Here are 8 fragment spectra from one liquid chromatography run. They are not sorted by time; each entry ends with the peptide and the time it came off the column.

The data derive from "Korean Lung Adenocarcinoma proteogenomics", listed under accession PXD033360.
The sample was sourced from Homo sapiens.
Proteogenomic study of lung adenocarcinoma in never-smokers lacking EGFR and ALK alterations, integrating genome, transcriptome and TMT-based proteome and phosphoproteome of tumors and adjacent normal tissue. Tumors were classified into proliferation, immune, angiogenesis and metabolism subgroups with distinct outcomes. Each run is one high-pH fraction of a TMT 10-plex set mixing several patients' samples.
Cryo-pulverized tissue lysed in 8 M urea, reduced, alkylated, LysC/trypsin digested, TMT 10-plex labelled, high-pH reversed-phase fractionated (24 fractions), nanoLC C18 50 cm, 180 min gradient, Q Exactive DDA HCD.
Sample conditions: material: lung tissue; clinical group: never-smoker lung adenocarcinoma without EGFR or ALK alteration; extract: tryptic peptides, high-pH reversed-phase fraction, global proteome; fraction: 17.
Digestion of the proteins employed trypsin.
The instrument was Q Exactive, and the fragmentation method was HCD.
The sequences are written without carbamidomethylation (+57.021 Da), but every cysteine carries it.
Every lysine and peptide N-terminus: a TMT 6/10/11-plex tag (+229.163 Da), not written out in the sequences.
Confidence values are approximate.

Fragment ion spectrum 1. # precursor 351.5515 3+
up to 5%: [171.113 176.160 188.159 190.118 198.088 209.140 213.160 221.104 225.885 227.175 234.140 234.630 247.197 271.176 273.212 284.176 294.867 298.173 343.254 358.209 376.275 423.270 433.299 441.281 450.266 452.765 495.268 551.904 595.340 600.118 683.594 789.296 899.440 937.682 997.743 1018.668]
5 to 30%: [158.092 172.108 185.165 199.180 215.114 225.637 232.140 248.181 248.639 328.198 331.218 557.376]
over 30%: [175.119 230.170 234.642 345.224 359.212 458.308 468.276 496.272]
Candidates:
1. EHVLLGR, probability 0.99
Peaks accounted for: y1-NH3 158.092 | int(LG) 171.113 | y1 175.119 | int(VL-CO) 185.165 | int(LL-CO) 199.180 | int(VL) 213.160 | y2-NH3 215.114 | int(LL) 227.175 | cleaved tag 230.170 | y2 232.140 | b2++ 248.639 | b3++ 298.173 | y3-NH3 328.198 | a1 331.218 | y3 345.224 | b1 359.212 | y4-NH3 441.281 | y4 458.308 | a2 468.276 | b2 496.272 | y5 557.376 | b3 595.340
Recorded at 95.9 min

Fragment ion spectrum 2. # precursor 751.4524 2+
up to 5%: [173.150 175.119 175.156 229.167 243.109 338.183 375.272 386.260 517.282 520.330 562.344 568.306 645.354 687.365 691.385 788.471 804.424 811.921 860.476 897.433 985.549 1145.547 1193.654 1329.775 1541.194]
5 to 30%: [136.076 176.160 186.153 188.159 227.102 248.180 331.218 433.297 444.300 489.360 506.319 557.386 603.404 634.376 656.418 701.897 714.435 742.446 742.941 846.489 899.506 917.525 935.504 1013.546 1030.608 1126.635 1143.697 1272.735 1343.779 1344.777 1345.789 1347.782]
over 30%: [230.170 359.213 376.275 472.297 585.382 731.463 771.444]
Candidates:
1. ELLADQNLK, probability 0.99
Peaks accounted for: cleaved tag 230.170 | int(QN) 243.109 | a1 331.218 | b1 359.213 | y1 376.275 | a2 444.300 | b2 472.297 | y2 489.360 | a3 557.386 | b3 585.382 | y3 603.404 | b4 656.418 | y4-NH3 714.435 | y4 731.463 | precursor-H2O++ 742.446 | precursor-NH3++ 742.941 | b5 771.444 | y5 846.489 | b6 899.506 | y6 917.525 | a7 985.549 | b7 1013.546 | y7 1030.608 | b8 1126.635 | y8 1143.697
Recorded at 139.2 min

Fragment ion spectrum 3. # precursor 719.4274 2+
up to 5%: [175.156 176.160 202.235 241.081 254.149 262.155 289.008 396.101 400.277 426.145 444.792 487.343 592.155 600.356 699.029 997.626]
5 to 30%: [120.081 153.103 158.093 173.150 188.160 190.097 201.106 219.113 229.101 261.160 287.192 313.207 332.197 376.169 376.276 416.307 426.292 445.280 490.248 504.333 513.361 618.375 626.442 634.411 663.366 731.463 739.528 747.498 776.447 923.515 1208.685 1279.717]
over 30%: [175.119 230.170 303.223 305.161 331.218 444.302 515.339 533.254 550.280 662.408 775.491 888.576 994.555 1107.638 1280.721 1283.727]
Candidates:
1. TIAFLLPMFR, probability 0.99
Peaks accounted for: immonium F 120.081 | y1-NH3 158.093 | y1 175.119 | int(PM-CO) 201.106 | int(AF) 219.113 | int(PM) 229.101 | cleaved tag 230.170 | int(FL) 261.160 | a1 303.223 | y2-NH3 305.161 | b1 331.218 | int(IAF) 332.197 | int(PMF) 376.169 | a2 416.307 | b2-H2O 426.292 | b2 444.302 | int(IAFL) 445.280 | a3 487.343 | b3 515.339 | y4-NH3 533.254 | y4 550.280 | a4 634.411 | b4 662.408 | y5 663.366 | a5 747.498 | b5 775.491 | y6 776.447 | b6 888.576 | y7 923.515 | y8 994.555 | y9 1107.638
Recorded at 180.4 min

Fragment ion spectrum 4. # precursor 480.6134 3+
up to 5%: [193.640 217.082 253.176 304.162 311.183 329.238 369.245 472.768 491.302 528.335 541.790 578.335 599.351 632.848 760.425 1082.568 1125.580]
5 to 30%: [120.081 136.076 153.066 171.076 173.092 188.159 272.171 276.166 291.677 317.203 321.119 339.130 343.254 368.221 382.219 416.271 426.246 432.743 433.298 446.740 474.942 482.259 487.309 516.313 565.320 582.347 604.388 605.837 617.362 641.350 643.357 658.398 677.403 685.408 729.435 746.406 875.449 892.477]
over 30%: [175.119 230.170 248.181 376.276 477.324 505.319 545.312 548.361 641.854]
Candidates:
1. RFTEEATK, probability 0.99
Peaks accounted for: immonium F 120.081 | b1++ 193.640 | cleaved tag 230.170 | y1 376.276 | b4++ 382.219 | b5++ 446.740 | precursor-NH3+++ 474.942 | y2 477.324 | b6++ 482.259 | b2-NH3 516.313 | y3 548.361 | b3-NH3 617.362 | y4 677.403 | b4-NH3 746.406 | b5-NH3 875.449 | b5 892.477
Recorded at 94.4 min

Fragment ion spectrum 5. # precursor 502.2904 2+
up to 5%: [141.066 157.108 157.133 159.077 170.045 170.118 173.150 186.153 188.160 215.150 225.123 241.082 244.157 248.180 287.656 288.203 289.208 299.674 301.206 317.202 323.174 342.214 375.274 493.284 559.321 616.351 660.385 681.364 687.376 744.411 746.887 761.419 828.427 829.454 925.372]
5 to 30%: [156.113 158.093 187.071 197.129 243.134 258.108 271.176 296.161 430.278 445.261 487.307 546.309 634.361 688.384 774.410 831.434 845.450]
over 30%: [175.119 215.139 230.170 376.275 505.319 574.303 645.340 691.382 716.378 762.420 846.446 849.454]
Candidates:
1. SQEAALR, probability 0.99
Peaks accounted for: y1-H2O 157.108 | y1-NH3 158.093 | y1 175.119 | cleaved tag 230.170 | y2-NH3 271.176 | y2 288.203 | a1 289.208 | b1 317.202 | y3-NH3 342.214 | y4 430.278 | b2 445.261 | precursor-H2O++ 493.284 | a3 546.309 | y5 559.321 | b3 574.303 | b4 645.340 | y6 687.376 | a5 688.384 | b5 716.378 | b6 829.454
Recorded at 82.3 min

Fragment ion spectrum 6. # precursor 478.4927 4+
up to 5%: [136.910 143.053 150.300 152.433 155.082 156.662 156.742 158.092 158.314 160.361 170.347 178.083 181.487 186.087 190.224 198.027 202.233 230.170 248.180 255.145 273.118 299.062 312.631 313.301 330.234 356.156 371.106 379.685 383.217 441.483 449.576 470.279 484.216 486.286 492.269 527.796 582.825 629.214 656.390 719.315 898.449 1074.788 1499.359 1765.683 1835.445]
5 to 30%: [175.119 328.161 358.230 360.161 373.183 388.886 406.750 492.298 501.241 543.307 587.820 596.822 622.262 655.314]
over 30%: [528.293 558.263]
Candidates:
1. QQGLRQDHPGQM[Oxidation]DR, probability 0.99
Peaks accounted for: int(PG) 155.082 | y1-NH3 158.092 | y1 175.119 | int(QG) 186.087 | cleaved tag 230.170 | y2-NH3 273.118 | y6-CH4SO++ 328.161 | a1 330.234 | b1 358.230 | y6++ 360.161 | y3-CH4SO 373.183 | b5++ 406.750 | b10+++ 449.576 | b2 486.286 | y4-CH4SO 501.241 | b7++ 528.293 | b3 543.307 | y5-CH4SO 558.263 | b8-H2O++ 587.820 | b8++ 596.822 | y5 622.262 | y6-CH4SO 655.314 | b4 656.390 | y6 719.315
Recorded at 64.5 min

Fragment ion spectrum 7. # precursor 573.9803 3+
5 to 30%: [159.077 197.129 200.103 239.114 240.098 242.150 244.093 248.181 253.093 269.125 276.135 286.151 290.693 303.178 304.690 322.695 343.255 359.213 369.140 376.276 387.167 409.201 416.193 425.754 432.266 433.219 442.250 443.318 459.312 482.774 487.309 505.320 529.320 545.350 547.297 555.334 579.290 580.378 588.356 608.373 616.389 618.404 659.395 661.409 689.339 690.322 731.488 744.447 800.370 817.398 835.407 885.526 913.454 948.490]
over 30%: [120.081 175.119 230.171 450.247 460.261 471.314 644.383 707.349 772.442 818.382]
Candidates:
1. ETLAQLQQEFQR, probability 0.99
Peaks accounted for: immonium F 120.081 | y1 175.119 | int(AQ) 200.103 | cleaved tag 230.171 | int(QL) 242.150 | int(FQ) 276.135 | y2-NH3 286.151 | y2 303.178 | b1 359.213 | y6-H2O++ 409.201 | a2 432.266 | y3-NH3 433.219 | b2-H2O 442.250 | y3 450.247 | b2 460.261 | a3 545.350 | b3-H2O 555.334 | y4 579.290 | a4 616.389 | b4 644.383 | y5-H2O 689.339 | y5-NH3 690.322 | y5 707.349 | a5 744.447 | b5 772.442 | y6-H2O 817.398 | y6-NH3 818.382 | y6 835.407 | b6 885.526 | y7 948.490
Recorded at 156.7 min

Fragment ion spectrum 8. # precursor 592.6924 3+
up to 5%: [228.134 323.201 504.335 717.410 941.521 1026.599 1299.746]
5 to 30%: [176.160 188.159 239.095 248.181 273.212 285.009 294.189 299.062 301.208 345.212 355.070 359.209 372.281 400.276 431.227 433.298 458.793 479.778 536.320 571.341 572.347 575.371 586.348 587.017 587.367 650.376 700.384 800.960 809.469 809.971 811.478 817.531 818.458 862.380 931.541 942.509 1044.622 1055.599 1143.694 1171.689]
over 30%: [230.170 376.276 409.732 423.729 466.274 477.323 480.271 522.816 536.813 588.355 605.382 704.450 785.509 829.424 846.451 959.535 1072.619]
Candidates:
1. TRTEELIVQTK, probability 0.99
Peaks accounted for: int(VQ) 228.134 | cleaved tag 230.170 | y3-H2O++ 294.189 | b4++ 359.209 | y1 376.276 | b5++ 423.729 | y2 477.323 | b6++ 480.271 | b7++ 536.813 | b3-NH3 571.341 | b8++ 586.348 | precursor-NH3+++ 587.017 | y3-H2O 587.367 | y3 605.382 | b9++ 650.376 | b4-NH3 700.384 | y4 704.450 | b4 717.410 | y5 817.531 | a5 818.458 | b5-NH3 829.424 | b5 846.451 | a6 931.541 | b6-H2O 941.521 | b6-NH3 942.509 | b6 959.535 | a7 1044.622 | b7-NH3 1055.599 | b7 1072.619 | a8 1143.694 | b8 1171.689 | b9 1299.746
Recorded at 115.8 min